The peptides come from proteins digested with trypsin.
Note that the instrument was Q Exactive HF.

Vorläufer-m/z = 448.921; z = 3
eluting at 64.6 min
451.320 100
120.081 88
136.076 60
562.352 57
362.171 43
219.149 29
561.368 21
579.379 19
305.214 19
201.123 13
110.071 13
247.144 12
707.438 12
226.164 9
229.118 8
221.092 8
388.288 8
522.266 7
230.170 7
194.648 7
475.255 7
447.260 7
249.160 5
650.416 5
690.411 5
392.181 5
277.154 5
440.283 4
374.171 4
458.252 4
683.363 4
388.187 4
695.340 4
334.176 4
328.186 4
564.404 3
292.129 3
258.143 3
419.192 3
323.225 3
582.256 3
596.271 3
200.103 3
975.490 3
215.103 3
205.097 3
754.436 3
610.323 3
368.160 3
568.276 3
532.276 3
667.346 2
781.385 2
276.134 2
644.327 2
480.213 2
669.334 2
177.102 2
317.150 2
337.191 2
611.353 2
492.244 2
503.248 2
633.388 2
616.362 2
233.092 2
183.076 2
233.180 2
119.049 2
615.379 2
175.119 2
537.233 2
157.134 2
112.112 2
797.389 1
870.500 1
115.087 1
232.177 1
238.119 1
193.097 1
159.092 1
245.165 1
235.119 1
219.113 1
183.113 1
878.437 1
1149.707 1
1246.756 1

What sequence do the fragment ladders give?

Precursor m/z 448.921, charge 3+, neutral mass 1343.741 Da.

Start at 19.018 (water plus a proton) and follow the y series from the C-terminus:
y1 451.320: +432.302 = K(+304.21)
y2 579.379: +128.059 = Q
y3 650.416: +71.037 = A
y4 707.438: +57.022 = G
y5 870.500: +163.062 = Y
From the last y ion to the intact peptide (MH+): 474.25 = an unresolved gap

Start at 1.007 (a proton) and follow the b series from the N-terminus:
b2 247.144: +246.137 = possibly F + V
b3 362.171: +115.027 = D
b4 475.255: +113.084 = L/I
b6 695.340: +220.085 = possibly G + Y
Remainder from the last b ion to MH+ minus water: 631.40 = an unresolved gap

What the steps support is (246.137 Da)DLYGAQK[TMTpro]; they leave the rest open. Mass does not tell L from I, so L stands for either.

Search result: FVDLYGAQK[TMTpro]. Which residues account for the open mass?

246.137 = FV (calculated 246.137)
Whole peptide: calculated 1343.741 Da, measured 1343.741.

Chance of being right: 99%
Peaks accounted for: 120.081 [imm. F] | 136.076 [imm. Y] | 193.097 [internal YG-CO] | 200.103 [internal AQ] | 201.123 [internal DL-CO] | 215.103 [internal VD] | 219.149 [a2] | 221.092 [internal YG] | 226.164 [y1++] | 229.118 [internal DL] | 247.144 [b2] | 249.160 [internal LY-CO] | 277.154 [internal LY] | 292.129 [internal YGA] | 305.214 [tag ion] | 328.186 [internal VDL] | 334.176 [a3] | 362.171 [b3] | 392.181 [internal DLY] | 447.260 [a4] | 451.320 [y1] | 475.255 [b4] | 561.368 [y2-H2O] | 562.352 [y2-NH3] | 579.379 [y2] | 633.388 [y3-NH3] | 650.416 [y3] | 667.346 [a6] | 690.411 [y4-NH3] | 695.340 [b6] | 707.438 [y4] | 870.500 [y5]